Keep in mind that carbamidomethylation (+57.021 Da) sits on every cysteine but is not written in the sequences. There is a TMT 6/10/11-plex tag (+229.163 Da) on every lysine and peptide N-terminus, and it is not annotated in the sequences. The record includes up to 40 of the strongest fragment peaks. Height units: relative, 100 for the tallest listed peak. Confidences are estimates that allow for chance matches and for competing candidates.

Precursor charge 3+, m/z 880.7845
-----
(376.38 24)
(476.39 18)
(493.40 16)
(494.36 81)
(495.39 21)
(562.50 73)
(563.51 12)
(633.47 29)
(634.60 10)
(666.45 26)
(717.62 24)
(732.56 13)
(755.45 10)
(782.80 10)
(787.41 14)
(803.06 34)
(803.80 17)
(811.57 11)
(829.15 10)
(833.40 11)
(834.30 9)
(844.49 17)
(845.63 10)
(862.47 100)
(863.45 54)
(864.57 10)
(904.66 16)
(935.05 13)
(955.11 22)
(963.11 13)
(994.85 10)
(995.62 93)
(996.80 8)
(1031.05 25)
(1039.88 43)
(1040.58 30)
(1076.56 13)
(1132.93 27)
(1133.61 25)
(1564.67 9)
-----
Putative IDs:
- YDSAPAT[Formyl]DGSGTALGWTVAWK [0.10]
- YDSAPATDGS[Formyl]GTALGWTVAWK [0.10]
- YDSAPATDGSGT[Formyl]ALGWTVAWK [0.10]
These differ only in where the modification sits.
Measured neutral mass: 2639.332 Da
Identified fragments (best match):
376.38,y_1
562.50,y_2
633.47,y_3
732.56,y_4
1076.56,y_7
666.45,b_4
1564.67,b_14
811.57,b_15(2+)
904.66,b_16(2+)
955.11,b_17(2+)
1039.88,b_19(2+)
1132.93,b_20(2+)
717.62,b_13-H2O(2+)
995.62,b_18-H2O(2+)
1031.05,b_19-H2O(2+)
563.51,y_2+i
634.60,y_3+i

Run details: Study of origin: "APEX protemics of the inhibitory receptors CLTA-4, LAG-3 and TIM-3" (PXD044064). Sample species: Mus musculus. The sample was digested using trypsin. Acquisition details: instrument Orbitrap Fusion, fragmentation CID. Fragments were measured at unit resolution, so match them within 0.5 m/z.